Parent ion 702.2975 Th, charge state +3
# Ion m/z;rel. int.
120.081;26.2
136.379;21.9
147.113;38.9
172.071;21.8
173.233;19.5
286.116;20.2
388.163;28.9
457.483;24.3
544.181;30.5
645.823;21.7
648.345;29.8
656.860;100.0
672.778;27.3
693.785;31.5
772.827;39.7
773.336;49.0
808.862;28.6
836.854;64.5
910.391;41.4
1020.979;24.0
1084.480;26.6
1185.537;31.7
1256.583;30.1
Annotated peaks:
ion	m/z
y(1)	147.113
y(10)	1084.480
y(11)	1185.537
y(15)(2+)	772.827
y(17)(2+)	836.854
y(18)(2+)	910.391
b(3)	172.071
b(4)	286.116
F immonium	120.081
First choice: GGGNFGAGC[+57.0215]AATDDKC[+57.0215]GGFASK 90%
Modifications: carbamidomethylation on C9 and carbamidomethylation on C16; Formula: C85H129N27O32S2; Theoretical neutral mass: 2103.8738 Da; Intensity explained: 40%; Cleavages seen: 7 of 21; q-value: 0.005; Peptide ends: one end was not made by the enzyme; Order not shown by the fragments: G6-A7, G8-A11, D13-S21

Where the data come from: The sample was digested using trypsin. For these measurements the instrument was LTQ Orbitrap Elite and fragmentation was done by HCD.